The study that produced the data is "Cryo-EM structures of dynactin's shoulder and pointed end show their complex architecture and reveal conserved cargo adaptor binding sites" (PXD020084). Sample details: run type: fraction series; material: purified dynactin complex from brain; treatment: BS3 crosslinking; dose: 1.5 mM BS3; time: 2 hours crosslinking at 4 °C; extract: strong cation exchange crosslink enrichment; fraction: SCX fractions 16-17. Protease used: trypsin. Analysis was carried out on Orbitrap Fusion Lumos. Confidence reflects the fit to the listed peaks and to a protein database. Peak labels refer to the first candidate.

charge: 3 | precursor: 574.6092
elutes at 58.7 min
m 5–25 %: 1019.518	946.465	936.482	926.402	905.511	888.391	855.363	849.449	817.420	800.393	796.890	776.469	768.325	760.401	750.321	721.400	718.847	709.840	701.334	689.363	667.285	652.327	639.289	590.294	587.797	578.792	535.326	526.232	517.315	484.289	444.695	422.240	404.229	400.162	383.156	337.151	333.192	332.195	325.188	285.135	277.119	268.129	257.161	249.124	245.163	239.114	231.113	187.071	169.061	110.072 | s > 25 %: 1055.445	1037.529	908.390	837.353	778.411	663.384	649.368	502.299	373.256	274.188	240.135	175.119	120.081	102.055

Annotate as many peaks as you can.
102.06 -> a1 | 110.07 -> imm. H | 120.08 -> imm. F | 169.06 -> b2-H2O | 175.12 -> y1 | 187.07 -> b2 | 239.11 -> HT internal | 249.12 -> EF-CO internal | 257.16 -> y2-NH3 | 268.13 -> b3-H2O | 274.19 -> y2 | 277.12 -> EF internal | 285.14 -> FH internal | 325.19 -> y5^2 | 373.26 -> y3 | 383.16 -> b4-H2O | 400.16 -> DFH internal | 484.29 -> y4-H2O | 502.30 -> y4 | 578.79 -> y10-H2O^2 | 587.80 -> y10^2 | 649.37 -> y5 | 652.33 -> y11-H2O^2 | 667.29 -> b6-H2O | 709.84 -> y12-H2O^2 | 718.85 -> y12^2 | 760.40 -> y6-H2O | 768.33 -> b7-H2O | 778.41 -> y6 | 796.89 -> y14^2 | 849.45 -> y7 | 855.36 -> b8-H2O | 926.40 -> b9-H2O | 936.48 -> y8 | 1019.52 -> y9-H2O | 1037.53 -> y9 | 1055.45 -> b10-H2O

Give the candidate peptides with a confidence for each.
  EGVDFHTSAEFEVVR - 0.99

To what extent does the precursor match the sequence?
m/z calculated: 574.6092. Resulting error: +0.1 ppm.

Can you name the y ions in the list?
y1, y2, y3, y4, y5, y6, y7, y8, y9, y10, y12 and y14.

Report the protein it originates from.
Beta-centractin (ACTR1B, P42025), residues 201 to 215.